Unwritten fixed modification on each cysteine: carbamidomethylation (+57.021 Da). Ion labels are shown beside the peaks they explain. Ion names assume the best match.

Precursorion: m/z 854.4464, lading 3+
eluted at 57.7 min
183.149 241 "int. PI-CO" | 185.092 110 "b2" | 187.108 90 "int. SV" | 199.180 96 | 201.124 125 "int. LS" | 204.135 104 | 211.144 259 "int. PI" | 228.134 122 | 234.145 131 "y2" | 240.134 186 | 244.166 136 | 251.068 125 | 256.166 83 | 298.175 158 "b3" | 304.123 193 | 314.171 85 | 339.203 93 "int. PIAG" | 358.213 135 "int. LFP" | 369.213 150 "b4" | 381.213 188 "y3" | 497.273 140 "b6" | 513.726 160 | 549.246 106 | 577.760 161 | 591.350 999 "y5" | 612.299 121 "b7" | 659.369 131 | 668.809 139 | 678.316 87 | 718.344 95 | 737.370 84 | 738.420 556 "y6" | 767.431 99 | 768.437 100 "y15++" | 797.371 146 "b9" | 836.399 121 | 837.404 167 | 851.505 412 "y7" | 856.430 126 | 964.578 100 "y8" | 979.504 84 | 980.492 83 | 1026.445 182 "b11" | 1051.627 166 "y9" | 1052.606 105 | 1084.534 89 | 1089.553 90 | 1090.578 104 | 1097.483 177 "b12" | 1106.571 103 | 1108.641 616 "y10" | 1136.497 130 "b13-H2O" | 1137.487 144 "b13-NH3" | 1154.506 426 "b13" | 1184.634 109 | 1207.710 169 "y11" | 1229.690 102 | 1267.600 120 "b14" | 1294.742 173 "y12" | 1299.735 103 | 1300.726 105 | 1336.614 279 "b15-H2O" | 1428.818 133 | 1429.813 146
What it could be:
- SPIAGADGQNDAGLSVGSLLFPLFSK: 95%
PTMs: none; Formula: C115H181N29O37; Calculated mass: 2560.3173 Da; Cleavages seen: 19 of 25; Neutral mass: 2560.317 Da; Specificity: one end was not made by the enzyme; Order not shown by the fragments: S1-P2, G5-A6, G8-Q9, N10-D11, P22-L23, S25-K26

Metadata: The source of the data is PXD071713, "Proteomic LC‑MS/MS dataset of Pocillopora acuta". Material from Pocillopora acuta was analysed. Conditions of this sample: material: whole larvae (pool of 10); time: stage 4 settler. The peptides result from digestion with trypsin. How were the spectra acquired? On Q Exactive HF, using HCD.